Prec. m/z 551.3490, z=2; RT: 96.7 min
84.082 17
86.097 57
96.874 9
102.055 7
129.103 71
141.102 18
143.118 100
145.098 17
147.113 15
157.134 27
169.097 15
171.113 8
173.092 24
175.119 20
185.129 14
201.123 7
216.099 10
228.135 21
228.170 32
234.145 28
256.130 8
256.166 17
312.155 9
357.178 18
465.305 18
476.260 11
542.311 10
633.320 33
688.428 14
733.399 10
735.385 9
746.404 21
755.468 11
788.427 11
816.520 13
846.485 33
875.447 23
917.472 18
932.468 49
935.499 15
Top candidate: TALKEVLISK (confidence 0.99)
PTMs: none
Molecular formula: C50H92N12O15
Precursor mass error: +2.7 ppm
Intensity explained: 34%
Backbone bonds with an ion: 6 of 9
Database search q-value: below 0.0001
Order taken from the database: T1-A2, E5-L7
Annotation: 129.10 = y1-18, 86.10 = immonium L/I, 234.15 = y2, 173.09 = b2, 465.31 = y8^2+, 84.08 = immonium K-17, 145.10 = a2, 147.11 = y1, 688.43 = y6, 816.52 = y7, 755.47 = b7, 102.06 = immonium E

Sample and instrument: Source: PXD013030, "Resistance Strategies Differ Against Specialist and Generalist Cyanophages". Sample conditions: organism: Synechococcus; treatment: cyanophage infection. Enzyme used for proteolysis: trypsin. The fragmentation method was HCD, and the measurements were made on Q Exactive.